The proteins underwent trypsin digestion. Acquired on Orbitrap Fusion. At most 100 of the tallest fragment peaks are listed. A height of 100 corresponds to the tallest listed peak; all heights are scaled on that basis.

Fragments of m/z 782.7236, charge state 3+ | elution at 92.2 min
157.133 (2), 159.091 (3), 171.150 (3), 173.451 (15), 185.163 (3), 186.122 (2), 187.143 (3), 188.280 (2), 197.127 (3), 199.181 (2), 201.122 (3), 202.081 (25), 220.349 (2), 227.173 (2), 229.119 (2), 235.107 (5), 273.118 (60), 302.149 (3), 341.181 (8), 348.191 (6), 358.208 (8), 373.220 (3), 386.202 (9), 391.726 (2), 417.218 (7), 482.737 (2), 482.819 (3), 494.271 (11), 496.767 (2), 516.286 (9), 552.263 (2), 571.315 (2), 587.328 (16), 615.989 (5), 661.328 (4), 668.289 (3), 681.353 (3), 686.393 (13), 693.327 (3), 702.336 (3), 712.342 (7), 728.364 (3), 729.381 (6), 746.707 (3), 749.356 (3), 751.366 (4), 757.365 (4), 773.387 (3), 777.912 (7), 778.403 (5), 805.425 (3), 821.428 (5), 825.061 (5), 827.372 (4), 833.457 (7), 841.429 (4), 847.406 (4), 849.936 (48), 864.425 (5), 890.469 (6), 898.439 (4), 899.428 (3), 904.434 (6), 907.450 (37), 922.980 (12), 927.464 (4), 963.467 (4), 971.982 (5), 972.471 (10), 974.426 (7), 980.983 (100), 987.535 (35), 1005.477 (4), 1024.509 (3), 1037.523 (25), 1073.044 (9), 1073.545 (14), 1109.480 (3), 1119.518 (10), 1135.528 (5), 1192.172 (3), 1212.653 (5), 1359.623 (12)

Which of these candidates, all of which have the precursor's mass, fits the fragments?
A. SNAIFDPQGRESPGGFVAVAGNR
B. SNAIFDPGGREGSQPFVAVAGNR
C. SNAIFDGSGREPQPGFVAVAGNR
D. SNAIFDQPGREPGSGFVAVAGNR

Best fit: C
The number of matched b and y ions is 15 for A, 14 for B, 22 for C and 15 for D.

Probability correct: 0.99
Matched peaks:
980.983 y(19)++
273.118 b(3)+
849.936 y(17)++
907.450 y(18)++
987.535 y(10)+
202.081 b(2)+
1037.523 y(20)++
587.328 y(6)+
1073.545 y(21)++ iso1
686.393 y(7)+
1359.623 b(13)+
494.271 y(10)++
972.471 y(19)-NH3++
386.202 b(4)+
1073.044 y(21)++
516.286 y(5)+
358.208 a(4)+
833.457 y(8)+
777.912 y(15)++
417.218 y(4)+
890.469 y(9)+
821.428 y(16)++
1212.653 y(12)+
971.982 y(19)-H2O++
841.429 y(17)-NH3++
757.365 b(15)++
898.439 y(18)-H2O++
1005.477 b(10)+
302.149 internal PGF